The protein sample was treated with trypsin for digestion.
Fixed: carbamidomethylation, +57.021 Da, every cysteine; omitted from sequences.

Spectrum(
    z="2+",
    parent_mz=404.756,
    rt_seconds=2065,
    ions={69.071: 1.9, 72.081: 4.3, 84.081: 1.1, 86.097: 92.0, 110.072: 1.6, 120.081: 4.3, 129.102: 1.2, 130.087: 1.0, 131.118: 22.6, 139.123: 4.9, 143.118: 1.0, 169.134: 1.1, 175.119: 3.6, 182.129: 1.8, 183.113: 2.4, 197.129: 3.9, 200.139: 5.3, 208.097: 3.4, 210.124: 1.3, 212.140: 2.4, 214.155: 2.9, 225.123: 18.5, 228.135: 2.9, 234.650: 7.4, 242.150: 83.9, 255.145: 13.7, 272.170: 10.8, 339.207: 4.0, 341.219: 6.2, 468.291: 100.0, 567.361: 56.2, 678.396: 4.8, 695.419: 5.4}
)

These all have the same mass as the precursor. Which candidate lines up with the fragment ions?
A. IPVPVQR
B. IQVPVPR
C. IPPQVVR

B - IQVPVPR. Matched b and y ions stand at 2 for A, 8 for B and 2 for C.

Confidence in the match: very high, 99%
Peak labels: {"72.081": "immonium V", "86.097": "immonium L/I", "169.134": "internal VP-CO", "175.119": "y1", "197.129": "internal VP", "200.139": "internal QV-CO", "214.155": "a2", "225.123": "b2-NH3", "228.135": "internal QV", "234.650": "y4^2", "242.150": "b2", "255.145": "y2-NH3", "272.170": "y2", "341.219": "b3", "468.291": "y4", "567.361": "y5", "678.396": "y6-NH3", "695.419": "y6"}